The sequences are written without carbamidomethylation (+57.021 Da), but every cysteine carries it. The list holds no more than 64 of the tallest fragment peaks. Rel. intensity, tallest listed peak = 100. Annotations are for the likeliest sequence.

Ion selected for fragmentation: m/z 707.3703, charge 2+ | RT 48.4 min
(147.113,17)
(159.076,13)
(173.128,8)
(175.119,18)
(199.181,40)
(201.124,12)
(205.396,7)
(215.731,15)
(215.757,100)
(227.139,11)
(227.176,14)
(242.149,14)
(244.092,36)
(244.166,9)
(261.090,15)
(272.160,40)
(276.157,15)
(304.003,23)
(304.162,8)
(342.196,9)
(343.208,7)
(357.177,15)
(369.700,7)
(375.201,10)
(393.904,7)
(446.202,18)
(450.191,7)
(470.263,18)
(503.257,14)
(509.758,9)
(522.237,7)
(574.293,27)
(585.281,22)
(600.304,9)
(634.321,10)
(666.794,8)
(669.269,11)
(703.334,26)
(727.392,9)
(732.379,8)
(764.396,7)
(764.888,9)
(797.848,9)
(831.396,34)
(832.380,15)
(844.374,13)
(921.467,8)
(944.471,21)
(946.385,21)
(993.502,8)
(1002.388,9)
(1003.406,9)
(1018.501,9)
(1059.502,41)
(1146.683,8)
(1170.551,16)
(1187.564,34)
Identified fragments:
mz,ion
175.119,y1
199.181,a2
227.176,b2
304.162,y2
357.177,internal LQD
375.201,y3
470.263,b4
503.257,y4
574.293,y5
585.281,y10-H2O^2+
703.334,y6
831.396,y7
944.471,y8
1059.502,y9
1170.551,y10-NH3
1187.564,y10
Peptide call: LLQDLQEAQAER (0.99)
Elemental formula: C59H100N18O22; Mass error: +0.1 ppm; Intensity explained: 38%; Bonds covered: 10 of 11; Protein's organism: Bos taurus; Precursor neutral mass: 1412.726 Da; Stretches of unproven order: none

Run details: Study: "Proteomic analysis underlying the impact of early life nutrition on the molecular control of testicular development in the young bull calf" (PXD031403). Source organism: Bos taurus. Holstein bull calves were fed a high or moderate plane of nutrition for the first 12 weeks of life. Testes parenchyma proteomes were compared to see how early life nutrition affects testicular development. Sample conditions: material: testes parenchyma. Protease for the digest: trypsin. Instrument and fragmentation method: Q Exactive, HCD.